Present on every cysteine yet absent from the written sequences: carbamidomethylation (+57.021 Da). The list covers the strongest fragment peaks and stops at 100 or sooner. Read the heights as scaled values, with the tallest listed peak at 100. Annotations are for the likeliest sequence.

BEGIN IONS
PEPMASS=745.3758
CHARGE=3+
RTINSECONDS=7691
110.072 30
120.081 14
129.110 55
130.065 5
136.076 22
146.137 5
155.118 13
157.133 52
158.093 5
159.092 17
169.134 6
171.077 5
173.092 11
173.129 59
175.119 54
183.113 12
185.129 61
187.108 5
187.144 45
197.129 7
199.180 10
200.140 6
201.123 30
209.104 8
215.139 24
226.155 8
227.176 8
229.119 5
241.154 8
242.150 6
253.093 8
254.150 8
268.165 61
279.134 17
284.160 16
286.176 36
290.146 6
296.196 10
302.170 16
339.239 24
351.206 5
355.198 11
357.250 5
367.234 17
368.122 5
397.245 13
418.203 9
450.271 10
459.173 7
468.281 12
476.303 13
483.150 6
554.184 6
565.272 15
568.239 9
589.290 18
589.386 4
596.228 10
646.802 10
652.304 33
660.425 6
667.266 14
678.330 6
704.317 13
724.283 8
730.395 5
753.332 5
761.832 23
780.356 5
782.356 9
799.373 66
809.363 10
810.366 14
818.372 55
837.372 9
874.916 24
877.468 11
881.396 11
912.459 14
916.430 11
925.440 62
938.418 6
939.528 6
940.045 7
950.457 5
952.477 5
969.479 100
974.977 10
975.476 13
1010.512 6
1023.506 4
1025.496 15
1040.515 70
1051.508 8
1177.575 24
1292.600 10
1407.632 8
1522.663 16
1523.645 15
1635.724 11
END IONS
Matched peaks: y1 +R (175.119) | y2 +D (290.146) | y3 +Q (418.203) | y4 +F (565.272) | y5 +S (652.304) | y6 +F (799.373) | y7 +I (912.459) | y8 +G (969.479) | y9 +A (1040.515) | y10 +H (1177.575) | y10^2+ (589.290) | y11 +D (1292.600) | y11^2+ (646.802) | y12 +D (1407.632) | y12^2+ (704.317) | y13 +D (1522.663) | y13^2+ (761.832) | y14^2+ +L (818.372) | y15^2+ +I (874.916) | y16^2+ +T (925.440) | y17^2+ +V (974.977) | y18^2+ +T (1025.496) | b2 +LA (185.129) | b3 +T (286.176) | y1-NH3 (158.093) | y14-H2O^2+ (809.363) | y16-H2O^2+ (916.430) | b3-H2O (268.165) | b4-H2O (367.234) | b5-H2O (468.281) | a2 (157.133) | int AT (173.092) | int TV-CO (173.129) | int TV-H2O (183.113) | int TI-CO (187.144) | int TI-H2O (197.129) | int IL-CO (199.180) | int TV (201.123) | int HA (209.104) | int TI (215.139) | int IL (227.176) | int LD (229.119) | int AGI (242.150) | int DH (253.093) | int TVT-H2O (284.160) | int TVT (302.170) | int DDH (368.122) | int LDDD (459.173) | int DDDH (483.150) | immonium H (110.072) | immonium F (120.081) | y17^2+ iso1 (975.476)
Putative IDs: {"LATVTILDDDHAGIFSFQDR": "very high, 99%"}
Mods: none
Chemical formula: C99H152N26O33
Theoretical neutral mass: 2233.1015 Da
Precursor mass error: +1.8 ppm
Explained intensity: 73%
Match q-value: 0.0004
Source protein: Sodium/calcium exchanger 2 (SLC8A2, Q9UPR5)
Position in protein: 511-530
Order taken from the database: L1-A2

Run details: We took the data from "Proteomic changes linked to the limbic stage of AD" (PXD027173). This sample is of Homo sapiens origin. The protease used was trypsin. Instrument: Q Exactive HF (fragmentation by HCD).